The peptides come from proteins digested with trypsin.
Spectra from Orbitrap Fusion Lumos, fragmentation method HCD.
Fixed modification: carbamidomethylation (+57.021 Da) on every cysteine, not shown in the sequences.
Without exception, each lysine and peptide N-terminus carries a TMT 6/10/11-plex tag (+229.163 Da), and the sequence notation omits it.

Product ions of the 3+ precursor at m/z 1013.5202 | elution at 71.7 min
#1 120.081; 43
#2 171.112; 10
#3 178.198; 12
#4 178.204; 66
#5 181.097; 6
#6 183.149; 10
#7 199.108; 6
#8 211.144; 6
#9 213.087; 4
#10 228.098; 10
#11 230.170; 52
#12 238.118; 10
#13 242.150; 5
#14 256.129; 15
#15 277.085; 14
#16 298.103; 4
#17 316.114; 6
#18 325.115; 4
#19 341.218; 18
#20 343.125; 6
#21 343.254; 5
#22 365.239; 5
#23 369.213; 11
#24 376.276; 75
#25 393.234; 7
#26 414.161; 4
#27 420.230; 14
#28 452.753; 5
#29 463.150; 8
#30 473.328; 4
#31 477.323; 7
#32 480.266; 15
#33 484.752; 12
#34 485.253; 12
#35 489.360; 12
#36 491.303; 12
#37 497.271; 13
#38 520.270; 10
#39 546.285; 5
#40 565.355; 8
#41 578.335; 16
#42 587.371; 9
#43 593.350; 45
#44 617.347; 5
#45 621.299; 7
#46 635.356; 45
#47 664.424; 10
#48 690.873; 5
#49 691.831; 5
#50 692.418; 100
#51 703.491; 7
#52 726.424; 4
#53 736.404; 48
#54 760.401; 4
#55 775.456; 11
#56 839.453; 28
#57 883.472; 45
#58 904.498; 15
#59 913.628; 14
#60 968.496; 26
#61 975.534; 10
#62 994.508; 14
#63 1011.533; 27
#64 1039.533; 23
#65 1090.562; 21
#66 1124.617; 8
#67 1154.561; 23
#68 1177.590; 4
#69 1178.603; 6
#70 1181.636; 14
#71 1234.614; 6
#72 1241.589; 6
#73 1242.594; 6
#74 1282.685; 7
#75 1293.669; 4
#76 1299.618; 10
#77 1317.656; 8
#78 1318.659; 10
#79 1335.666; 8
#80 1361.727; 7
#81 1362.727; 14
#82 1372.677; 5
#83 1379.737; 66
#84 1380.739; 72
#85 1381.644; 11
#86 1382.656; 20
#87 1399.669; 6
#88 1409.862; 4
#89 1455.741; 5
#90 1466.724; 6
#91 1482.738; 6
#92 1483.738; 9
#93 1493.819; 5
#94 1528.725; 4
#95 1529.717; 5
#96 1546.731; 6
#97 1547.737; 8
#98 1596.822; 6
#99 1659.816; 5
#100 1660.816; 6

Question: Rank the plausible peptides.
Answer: YSLVM[+15.9949]EADSGTFLPTGLQFTGSDK
Certainty: 99%

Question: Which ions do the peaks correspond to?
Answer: Imm-F at 120.081 | GL internal at 171.112 | PT-18 internal at 181.097 | LP-28 internal at 183.149 | PT internal at 199.108 | LP internal at 211.144 | cleaved tag at 230.170 | PTG-18 internal at 238.118 | LQ internal at 242.150 | PTG internal at 256.129 | M[+15.9949]E internal at 277.085 | EAD-18 internal at 298.103 | EAD internal at 316.114 | a1 at 365.239 | LPTG internal at 369.213 | y1 at 376.276 | b1 at 393.234 | M[+15.9949]EAD internal at 463.150 | b2 at 480.266 | y2 at 491.303 | PTGLQ internal at 497.271 | a3 at 565.355 | y3 at 578.335 | b3 at 593.350 | y4-18 at 617.347 | y4 at 635.356 | a4 at 664.424 | b4 at 692.418 | y5 at 736.404 | b5-64 at 775.456 | b5 at 839.453 | y6 at 883.472 | b6-64 at 904.498 | b6 at 968.496 | b7-64 at 975.534 | y7-17 at 994.508 | y7 at 1011.533 | b7 at 1039.533 | b8-64 at 1090.562 | y8 at 1124.617 | b8 at 1154.561 | b9-64 at 1177.590 | y9 at 1181.636 | b10-64 at 1234.614 | b9 at 1241.589 | b9 isotope at 1242.594 | y10 at 1282.685 | b11-64 at 1335.666 | y11-18 at 1361.727 | y11 at 1379.737 | y11 isotope at 1380.739 | b11-18 at 1381.644 | b11 at 1399.669 | b12-64 at 1482.738 | b12-64 isotope at 1483.738 | b12-18 at 1528.725 | b12-18 isotope at 1529.717 | b12 at 1546.731 | b12 isotope at 1547.737 | b13 at 1659.816 | b13 isotope at 1660.816

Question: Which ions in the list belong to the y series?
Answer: y1, y2, y3, y4, y5, y6, y7, y8, y9, y10 and y11.

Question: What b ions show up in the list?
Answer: b1, b2, b3, b4, b5, b6, b7, b8, b9, b11, b12 and b13.